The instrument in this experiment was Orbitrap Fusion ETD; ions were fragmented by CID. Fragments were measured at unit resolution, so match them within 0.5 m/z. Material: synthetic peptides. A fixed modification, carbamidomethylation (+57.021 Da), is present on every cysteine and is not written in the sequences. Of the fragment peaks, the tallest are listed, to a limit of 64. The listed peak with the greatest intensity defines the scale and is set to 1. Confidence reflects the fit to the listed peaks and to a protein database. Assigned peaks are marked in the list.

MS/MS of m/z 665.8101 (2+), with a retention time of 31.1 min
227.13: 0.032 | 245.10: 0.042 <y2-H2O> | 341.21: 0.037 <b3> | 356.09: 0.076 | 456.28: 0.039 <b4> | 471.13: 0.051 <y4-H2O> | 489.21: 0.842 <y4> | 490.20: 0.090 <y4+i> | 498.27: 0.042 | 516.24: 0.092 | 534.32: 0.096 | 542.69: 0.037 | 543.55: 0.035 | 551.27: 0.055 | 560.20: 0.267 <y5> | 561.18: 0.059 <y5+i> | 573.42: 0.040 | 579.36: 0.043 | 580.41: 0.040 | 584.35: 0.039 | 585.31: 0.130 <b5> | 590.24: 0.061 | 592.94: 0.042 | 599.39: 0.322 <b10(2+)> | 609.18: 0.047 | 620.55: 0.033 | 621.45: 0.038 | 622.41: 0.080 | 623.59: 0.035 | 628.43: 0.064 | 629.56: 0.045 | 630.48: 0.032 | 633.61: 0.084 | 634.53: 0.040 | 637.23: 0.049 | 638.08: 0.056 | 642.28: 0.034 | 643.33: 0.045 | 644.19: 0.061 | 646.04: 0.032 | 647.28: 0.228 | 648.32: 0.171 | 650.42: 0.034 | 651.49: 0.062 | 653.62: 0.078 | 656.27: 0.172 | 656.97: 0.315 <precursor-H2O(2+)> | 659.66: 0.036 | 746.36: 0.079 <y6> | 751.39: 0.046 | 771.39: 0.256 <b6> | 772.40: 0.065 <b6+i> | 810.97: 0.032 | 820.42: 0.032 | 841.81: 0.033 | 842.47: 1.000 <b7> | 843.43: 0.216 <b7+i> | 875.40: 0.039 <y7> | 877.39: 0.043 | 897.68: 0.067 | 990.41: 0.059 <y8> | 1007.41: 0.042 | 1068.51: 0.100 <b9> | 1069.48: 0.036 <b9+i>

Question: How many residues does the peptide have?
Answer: Its length is 11 residues.

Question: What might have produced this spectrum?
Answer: KVIDEWAPEED, probability 99%

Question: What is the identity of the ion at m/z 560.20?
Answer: Identity of m/z 560.20: y5 - the last 5 residues (APEED), charge 1+.

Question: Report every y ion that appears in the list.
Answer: y4, y5, y6, y7 and y8.